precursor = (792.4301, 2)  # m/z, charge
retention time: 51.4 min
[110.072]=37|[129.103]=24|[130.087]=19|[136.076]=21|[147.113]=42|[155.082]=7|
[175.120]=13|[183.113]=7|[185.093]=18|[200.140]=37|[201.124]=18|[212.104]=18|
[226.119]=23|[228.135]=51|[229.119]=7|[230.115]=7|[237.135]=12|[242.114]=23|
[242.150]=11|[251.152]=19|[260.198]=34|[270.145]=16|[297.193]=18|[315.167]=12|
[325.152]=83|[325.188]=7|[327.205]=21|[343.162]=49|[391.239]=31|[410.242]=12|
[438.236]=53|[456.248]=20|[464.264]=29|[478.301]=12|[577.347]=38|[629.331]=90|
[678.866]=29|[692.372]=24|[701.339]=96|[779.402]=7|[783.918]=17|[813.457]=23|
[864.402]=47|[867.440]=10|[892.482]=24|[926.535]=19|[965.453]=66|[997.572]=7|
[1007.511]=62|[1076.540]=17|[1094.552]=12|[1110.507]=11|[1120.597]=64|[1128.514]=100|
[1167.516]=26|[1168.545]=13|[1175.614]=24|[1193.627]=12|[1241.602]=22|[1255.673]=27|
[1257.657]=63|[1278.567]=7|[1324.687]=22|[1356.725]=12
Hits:
* NLVHLDLSDSVMLK	high
Modified residues: none | Formula: C69H118N18O22S | Theoretical neutral mass: 1582.8389 Da | Error: +4.3 ppm | Explained intensity: 51% | Backbone bonds with an ion: 11 of 13 | Protein's organism: Homo sapiens | Observed mass: 1582.846 Da | Residues the ladder does not order: N1-L2, S8-D9
Ions assigned: y1 = 147.113 | y2 = 260.198 | y3 = 391.239 | y7 = 779.402 | y10 = 1120.597 | y11 = 1257.657 | y11^2 = 629.331 | y12 = 1356.725 | y12^2 = 678.866 | b2 = 228.135 | b3 = 327.205 | b4 = 464.264 | b5 = 577.347 | b6 = 692.372 | b9 = 1007.511 | b10 = 1094.552 | b11 = 1193.627 | y1-18 = 129.103 | y1-17 = 130.087 | b8-17^2 = 438.236 | b10-18 = 1076.540 | b11-18 = 1175.614 | a2 = 200.140 | prec-17^2 = 783.918 | internal LS-18 = 183.113 | internal LS = 201.124 | internal LD = 229.119 | internal VH = 237.135 | internal HL = 251.152 | Imm-H = 110.072

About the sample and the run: Taxonomy: Homo sapiens. Fragmentation by HCD.